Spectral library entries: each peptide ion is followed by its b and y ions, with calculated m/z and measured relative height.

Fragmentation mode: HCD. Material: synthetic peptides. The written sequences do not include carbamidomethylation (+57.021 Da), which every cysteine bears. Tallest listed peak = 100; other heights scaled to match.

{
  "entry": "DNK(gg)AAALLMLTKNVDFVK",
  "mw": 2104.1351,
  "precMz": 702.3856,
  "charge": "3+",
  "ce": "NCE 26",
  "mass": [147.113, 230.077, 246.181, 393.250, 425.245, 472.215, 475.769, 532.311, 543.252, 597.831, 607.345, 614.289, 654.373, 692.884, 710.915, 721.388, 746.434, 781.952, 798.410, 799.440, 817.471, 849.483, 856.954, 911.495, 930.488, 938.540, 950.531, 980.022, 1042.535, 1063.615, 1155.619, 1194.655],
  "abundance": [7, 6, 3, 7, 1, 25, 2, 2, 8, 5, 3, 2, 4, 2, 6, 6, 18, 51, 2, 2, 100, 4, 6, 4, 3, 23, 8, 2, 3, 3, 1, 3],
  "annotation": ["y1", "b2", "y2", "y3", "y7++", "b3", "y8++", "y9++", "b4", "y10++", "y5", "b5", "y11++", "b12++", "y12++", "y6", "y13++", "y14++", "b7", "b14++", "y15++", "y7", "b15++", "b8", "b16++", "y16++", "y8", "b17++", "b9", "y9", "b10", "y10"]
}

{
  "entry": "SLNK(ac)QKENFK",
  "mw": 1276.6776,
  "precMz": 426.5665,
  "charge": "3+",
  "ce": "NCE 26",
  "mass": [147.113, 201.123, 294.181, 408.224, 482.267, 537.267, 539.288, 595.830, 665.362, 793.420],
  "abundance": [5, 8, 3, 3, 13, 5, 100, 13, 4, 5],
  "annotation": ["y1", "b2", "y2", "y3", "y7++", "y4", "y8++", "y9++", "y5", "y6"]
}

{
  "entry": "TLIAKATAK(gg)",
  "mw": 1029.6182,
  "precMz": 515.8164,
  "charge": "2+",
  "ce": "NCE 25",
  "mass": [215.139, 261.156, 328.223, 332.193, 399.260, 408.751, 433.241, 465.293, 504.278, 598.392, 632.373, 699.440, 703.410, 770.477, 816.494],
  "abundance": [65, 20, 11, 9, 4, 24, 4, 5, 6, 3, 12, 8, 58, 10, 100],
  "annotation": ["b2", "y1", "b3", "y2", "b4", "y7++", "y3", "y8++", "y4", "b6", "y5", "b7", "y6", "b8", "y7"]
}

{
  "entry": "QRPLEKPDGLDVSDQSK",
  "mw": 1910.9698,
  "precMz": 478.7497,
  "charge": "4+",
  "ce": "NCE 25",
  "mass": [147.113, 234.145, 282.635, 285.167, 332.169, 362.203, 417.223, 477.230, 479.256, 482.764, 495.304, 511.275, 564.262, 567.817, 624.346, 625.330, 663.331, 674.865, 752.441, 778.358],
  "abundance": [2, 4, 7, 5, 5, 5, 9, 17, 15, 2, 2, 10, 64, 9, 5, 100, 10, 7, 2, 6],
  "annotation": ["y1", "y2", "y5++", "b2", "y6++", "y3", "b11+++", "y4", "b13+++", "b8++", "b4", "b9++", "y5", "b10++", "b5", "b11++", "y6", "b12++", "b6", "y7"]
}